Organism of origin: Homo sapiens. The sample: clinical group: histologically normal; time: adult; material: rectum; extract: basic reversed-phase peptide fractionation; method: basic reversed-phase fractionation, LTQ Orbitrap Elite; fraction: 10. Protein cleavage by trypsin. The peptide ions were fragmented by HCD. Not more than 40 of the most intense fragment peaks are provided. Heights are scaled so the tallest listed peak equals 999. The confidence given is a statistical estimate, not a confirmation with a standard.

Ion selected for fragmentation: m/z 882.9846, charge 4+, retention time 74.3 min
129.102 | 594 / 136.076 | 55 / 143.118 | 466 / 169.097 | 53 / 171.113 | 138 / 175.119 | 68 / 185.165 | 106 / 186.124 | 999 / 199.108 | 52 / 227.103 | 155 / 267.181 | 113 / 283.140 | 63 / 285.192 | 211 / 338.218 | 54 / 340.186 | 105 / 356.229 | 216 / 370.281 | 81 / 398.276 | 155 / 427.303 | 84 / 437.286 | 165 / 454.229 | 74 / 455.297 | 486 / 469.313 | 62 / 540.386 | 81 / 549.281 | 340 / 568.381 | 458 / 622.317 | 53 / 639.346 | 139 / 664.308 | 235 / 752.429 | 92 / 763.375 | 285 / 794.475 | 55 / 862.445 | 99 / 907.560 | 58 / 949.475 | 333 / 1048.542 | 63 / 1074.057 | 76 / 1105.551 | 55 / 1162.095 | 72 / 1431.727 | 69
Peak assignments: y1 (175.119); y4 (549.281); y5 (664.308); y6 (763.375); y7 (862.445); y8 (949.475); y9 (1048.542); y13 (1431.727); y20(2+) (1105.551); y21(2+) (1162.095); b2 (171.113); b4 (356.229); b5 (455.297); b6 (568.381); b8 (794.475); b9 (907.560); b4-H2O (338.218); b5-H2O (437.286); a2 (143.118); a5 (427.303); a6 (540.386); internal GK (186.124); internal PT (199.108); internal PE (227.103); internal VGK (285.192); internal IPE (340.186); internal GKVI (398.276); internal PELN (454.229); internal PELNGK (639.346)
Peptide call: AVGKVIPELNGKLTGM[Oxidation]AFRVPTANVSVVDLTC[Carbamidomethyl]R
Assignment confidence: high, 99%
Mods: oxidation on M16 and carbamidomethylation on C32
Formula: C154H262N44O46S2
Error: +3.9 ppm
Bond coverage: 16 of 32
Protein match: Glyceraldehyde-3-phosphate dehydrogenase (GAPDH, P04406)
Protein positions: 216-248
Neutral mass: 3527.909 Da
Order not fixed by the main ion series: A1-V2, G3-K4, P7-E8, N10-K12, T14-V20, P21-N24, L30-C32